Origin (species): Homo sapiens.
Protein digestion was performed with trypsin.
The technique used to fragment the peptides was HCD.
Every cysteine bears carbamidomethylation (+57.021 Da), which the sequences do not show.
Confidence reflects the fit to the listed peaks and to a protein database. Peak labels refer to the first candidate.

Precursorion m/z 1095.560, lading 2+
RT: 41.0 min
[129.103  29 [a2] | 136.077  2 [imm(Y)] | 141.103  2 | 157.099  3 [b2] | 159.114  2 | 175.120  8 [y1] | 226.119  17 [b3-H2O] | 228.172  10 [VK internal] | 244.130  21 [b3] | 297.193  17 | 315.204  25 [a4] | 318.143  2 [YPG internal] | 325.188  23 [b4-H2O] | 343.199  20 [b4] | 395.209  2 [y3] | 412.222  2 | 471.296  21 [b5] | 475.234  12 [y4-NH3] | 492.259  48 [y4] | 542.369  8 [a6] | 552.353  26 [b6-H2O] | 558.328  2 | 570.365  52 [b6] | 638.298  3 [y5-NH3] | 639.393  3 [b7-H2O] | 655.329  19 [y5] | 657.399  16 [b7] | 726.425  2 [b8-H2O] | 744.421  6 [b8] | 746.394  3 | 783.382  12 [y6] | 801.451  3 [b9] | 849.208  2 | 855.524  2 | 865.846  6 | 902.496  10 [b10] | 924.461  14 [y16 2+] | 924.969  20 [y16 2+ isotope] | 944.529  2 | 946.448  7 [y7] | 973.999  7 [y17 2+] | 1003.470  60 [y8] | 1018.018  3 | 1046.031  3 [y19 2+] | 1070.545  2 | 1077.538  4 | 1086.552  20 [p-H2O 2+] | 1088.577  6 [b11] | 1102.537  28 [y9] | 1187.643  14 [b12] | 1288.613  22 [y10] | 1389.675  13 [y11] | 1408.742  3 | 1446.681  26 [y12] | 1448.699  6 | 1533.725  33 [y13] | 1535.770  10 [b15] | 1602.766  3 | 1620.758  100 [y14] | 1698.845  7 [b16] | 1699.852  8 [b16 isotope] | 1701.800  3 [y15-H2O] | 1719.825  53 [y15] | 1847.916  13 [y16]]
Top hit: VGSVKVSSGTWVGYQYPGYR
Confidence: 99%
Alternatives: none close
Calculated mass: 2189.0906 Da; Bonds covered: 18 of 19; Protein match: Beta-crystallin B1 (CRYBB1, P53674); Residues: 183-202; Neutral mass: 2189.105 Da